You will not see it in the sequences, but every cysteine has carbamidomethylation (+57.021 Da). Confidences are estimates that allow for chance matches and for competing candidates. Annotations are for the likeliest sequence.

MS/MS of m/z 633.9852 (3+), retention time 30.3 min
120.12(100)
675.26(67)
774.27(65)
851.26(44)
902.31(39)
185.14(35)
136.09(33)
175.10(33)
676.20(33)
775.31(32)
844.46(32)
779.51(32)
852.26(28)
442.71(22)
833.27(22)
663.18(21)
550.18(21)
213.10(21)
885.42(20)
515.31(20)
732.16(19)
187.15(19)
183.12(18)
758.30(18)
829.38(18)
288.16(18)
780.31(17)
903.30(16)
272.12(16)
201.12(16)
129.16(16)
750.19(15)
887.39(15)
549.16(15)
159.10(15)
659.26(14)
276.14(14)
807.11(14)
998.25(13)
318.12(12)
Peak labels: imm F at 120.12, imm Y at 136.09, y1 at 175.10, y3²⁺ at 201.12, b2 at 272.12, y2 at 288.16, y4 at 515.31, b4 at 550.18, b5 at 663.18, y5 at 675.26, y5+i at 676.20, b6-H2O at 732.16, b6 or b12²⁺ at 750.19, y6 at 774.27, y6+i at 775.31, b13²⁺ at 807.11, b7-H2O at 833.27, b7 at 851.26, b7+i at 852.26, y7 at 902.31, y7+i at 903.30, b8 at 998.25
Rank 1: DRDYLSTFQVCNLLR - high, 99%
Mods: only the fixed ones
Elemental formula: C82H130N24O26S
Monoisotopic mass: 1898.9309 Da
Mass error: +1.5 ppm
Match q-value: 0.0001
Protein match: 5'-3' exoribonuclease 1 (pcm, Q9XZU2)
Residues: 866-880

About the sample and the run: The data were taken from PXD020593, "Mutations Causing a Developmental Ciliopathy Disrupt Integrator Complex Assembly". The study's record names Drosophila melanogaster and Homo sapiens. Experimental condition: strain: S2. The peptides result from digestion with trypsin. The experiment used Orbitrap Fusion as its mass spectrometer. Fragment masses are of low resolution, good to about 0.5 m/z.